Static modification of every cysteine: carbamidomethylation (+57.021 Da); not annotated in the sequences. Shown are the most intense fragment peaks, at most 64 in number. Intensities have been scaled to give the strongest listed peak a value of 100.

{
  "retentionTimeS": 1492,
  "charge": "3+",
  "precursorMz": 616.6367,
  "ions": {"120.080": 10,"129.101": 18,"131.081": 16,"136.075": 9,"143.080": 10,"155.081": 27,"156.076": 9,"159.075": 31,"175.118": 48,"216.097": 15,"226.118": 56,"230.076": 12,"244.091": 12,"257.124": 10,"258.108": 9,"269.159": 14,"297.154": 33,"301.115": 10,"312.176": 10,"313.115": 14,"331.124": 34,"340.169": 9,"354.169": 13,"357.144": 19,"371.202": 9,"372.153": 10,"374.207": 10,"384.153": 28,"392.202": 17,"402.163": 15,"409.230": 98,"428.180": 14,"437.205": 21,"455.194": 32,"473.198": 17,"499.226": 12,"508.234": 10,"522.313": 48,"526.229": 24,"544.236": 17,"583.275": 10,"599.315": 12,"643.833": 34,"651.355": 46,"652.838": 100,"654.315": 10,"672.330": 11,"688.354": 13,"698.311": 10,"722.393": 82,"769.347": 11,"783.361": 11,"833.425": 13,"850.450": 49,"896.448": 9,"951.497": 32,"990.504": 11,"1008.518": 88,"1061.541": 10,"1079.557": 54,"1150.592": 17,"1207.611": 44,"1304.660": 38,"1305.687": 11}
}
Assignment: TGGDAAAPGAAGTQAELPHR [very strong, 99%]
Modifications: none | Formula: C76H122N26O28 | Theoretical neutral mass: 1846.8922 Da | Matched intensity: 81% | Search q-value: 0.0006 | Specificity: one end was not made by the enzyme | Residues the ladder does not order: T1-G2
Assignments: 131.081 (a2), 143.080 (AA internal), 155.081 (PG internal), 159.075 (b2), 175.118 (y1), 216.097 (b3), 226.118 (APG internal), 230.076 (GGD internal), 244.091 (GDA internal), 257.124 (GAAG internal), 258.108 (DAA internal), 297.154 (AAPG internal), 301.115 (GGDA internal), 312.176 (y2), 313.115 (b4-H2O), 331.124 (b4), 384.153 (b5-H2O), 392.202 (y3-NH3), 402.163 (b5), 409.230 (y3), 473.198 (b6), 522.313 (y4), 526.229 (b7-H2O), 544.236 (b7), 643.833 (y13-H2O 2+), 651.355 (y5), 652.838 (y13 2+), 688.354 (y14 2+), 698.311 (b9), 722.393 (y6), 769.347 (b10), 833.425 (y7-NH3), 850.450 (y7), 951.497 (y8), 990.504 (y9-H2O), 1008.518 (y9), 1061.541 (y10-H2O), 1079.557 (y10), 1150.592 (y11), 1207.611 (y12), 1304.660 (y13)

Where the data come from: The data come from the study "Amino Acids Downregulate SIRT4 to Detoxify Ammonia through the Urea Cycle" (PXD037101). The sample was taken from Mus musculus. Proteins were proteolysed with trypsin. These are HCD spectra acquired on Orbitrap Fusion Lumos.